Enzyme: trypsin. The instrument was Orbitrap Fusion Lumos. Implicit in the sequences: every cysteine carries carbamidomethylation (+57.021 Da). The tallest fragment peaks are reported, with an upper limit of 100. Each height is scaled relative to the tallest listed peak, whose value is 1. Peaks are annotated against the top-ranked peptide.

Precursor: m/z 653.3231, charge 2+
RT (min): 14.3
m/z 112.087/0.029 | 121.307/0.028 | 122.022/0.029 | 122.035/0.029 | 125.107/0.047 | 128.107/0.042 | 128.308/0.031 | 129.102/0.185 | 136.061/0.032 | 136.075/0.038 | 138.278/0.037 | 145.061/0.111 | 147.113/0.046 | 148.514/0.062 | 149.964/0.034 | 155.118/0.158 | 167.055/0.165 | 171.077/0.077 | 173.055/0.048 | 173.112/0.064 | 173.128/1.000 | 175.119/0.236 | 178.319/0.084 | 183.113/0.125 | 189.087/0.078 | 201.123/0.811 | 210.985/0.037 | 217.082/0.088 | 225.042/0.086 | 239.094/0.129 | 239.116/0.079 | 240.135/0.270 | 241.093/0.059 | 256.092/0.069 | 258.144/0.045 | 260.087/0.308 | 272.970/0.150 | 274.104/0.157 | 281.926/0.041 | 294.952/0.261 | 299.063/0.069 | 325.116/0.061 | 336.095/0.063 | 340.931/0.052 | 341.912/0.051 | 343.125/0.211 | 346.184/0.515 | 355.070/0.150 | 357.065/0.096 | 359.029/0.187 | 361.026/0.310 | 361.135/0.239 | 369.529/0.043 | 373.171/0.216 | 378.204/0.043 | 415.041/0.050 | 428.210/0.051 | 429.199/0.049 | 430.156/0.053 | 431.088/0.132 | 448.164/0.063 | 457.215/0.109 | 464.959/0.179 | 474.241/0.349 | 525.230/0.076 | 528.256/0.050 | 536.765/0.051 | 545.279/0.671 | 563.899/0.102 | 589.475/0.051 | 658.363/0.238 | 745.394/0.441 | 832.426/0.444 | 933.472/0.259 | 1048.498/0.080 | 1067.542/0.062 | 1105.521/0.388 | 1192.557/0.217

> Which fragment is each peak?
173.128: a2; 201.123: b2; 545.279: y5; 346.184: y3; 832.426: y8; 745.394: y7; 1105.521: y11; 474.241: y4; 260.087: SGD internal; 240.135: b3-18; 933.472: y9; 361.135: SGDT internal; 658.363: y6; 175.119: y1; 1192.557: y12; 373.171: b4; 274.104: GDT internal; 183.113: b2-18; 145.061: SG internal; 457.215: y4-17; 217.082: DT internal; 1048.498: y10; 189.087: TS internal; 171.077: TS-18 internal; 256.092: GDT-18 internal; 528.256: y5-17; 173.055: GD internal; 258.144: b3; 112.087: Imm-R-17

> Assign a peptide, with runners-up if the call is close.
LSGDTSSLAQGNR - confident

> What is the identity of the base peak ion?
What appears at m/z 173.128 is a2, namely the first 2 residues (LS), charge 1+, minus CO.

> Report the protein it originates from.
Bromodomain adjacent to zinc finger domain protein 1A (baz1a.L, A0A1L8FAQ0), residues 1424 to 1436.

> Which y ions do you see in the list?
y1, y3, y4, y5, y6, y7, y8, y9, y10, y11 and y12.

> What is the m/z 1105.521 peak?
mz=1105.521; ion=y11; description=the last 11 residues (GDTSSLAQGNR), charge 1+